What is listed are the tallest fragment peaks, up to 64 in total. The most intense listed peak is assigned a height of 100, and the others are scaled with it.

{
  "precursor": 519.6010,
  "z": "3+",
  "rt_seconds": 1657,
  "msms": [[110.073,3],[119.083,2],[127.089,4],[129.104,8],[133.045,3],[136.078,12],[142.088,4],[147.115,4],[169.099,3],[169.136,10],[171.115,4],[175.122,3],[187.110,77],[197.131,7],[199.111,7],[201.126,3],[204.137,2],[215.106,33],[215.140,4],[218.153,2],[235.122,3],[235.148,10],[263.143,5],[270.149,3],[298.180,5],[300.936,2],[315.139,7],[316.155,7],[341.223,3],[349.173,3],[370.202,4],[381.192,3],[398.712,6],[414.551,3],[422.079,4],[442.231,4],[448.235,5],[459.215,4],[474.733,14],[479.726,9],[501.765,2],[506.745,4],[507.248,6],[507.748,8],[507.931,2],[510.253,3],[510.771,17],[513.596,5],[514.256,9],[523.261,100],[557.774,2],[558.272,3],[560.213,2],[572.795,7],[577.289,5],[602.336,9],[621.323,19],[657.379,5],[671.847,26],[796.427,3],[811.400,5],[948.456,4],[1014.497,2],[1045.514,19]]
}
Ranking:
- DVTPVPHN(-nh3)GC(cam)RPPK, 0.70
Measured neutral mass: 1555.781 Da
Matched peaks: 110.073 -> imm(H), 129.104 -> y1-H2O, 133.045 -> imm(C(cam)), 147.115 -> y1, 169.136 -> int. PV-CO, 171.115 -> y3++, 187.110 -> a2, 197.131 -> int. PV, 199.111 -> int. TP, 201.126 -> int. VT, 215.106 -> b2, 235.122 -> int. PH, 298.180 -> int. VTP, 316.155 -> b3, 341.223 -> y3, 414.551 -> y11+++, 448.235 -> y12+++, 474.733 -> y8++, 513.596 -> prec-H2O+++, 523.261 -> y9++, 572.795 -> y10++, 621.323 -> y11++, 671.847 -> y12++, 811.400 -> y7, 948.456 -> y8, 1045.514 -> y9

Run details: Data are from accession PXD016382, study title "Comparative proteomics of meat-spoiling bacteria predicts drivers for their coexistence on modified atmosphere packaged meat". Sample conditions: material: bacterial cells; medium: meat simulation medium; time: exponential growth phase. For digestion, trypsin was used. Acquisition details: instrument Q Exactive HF-X, fragmentation HCD.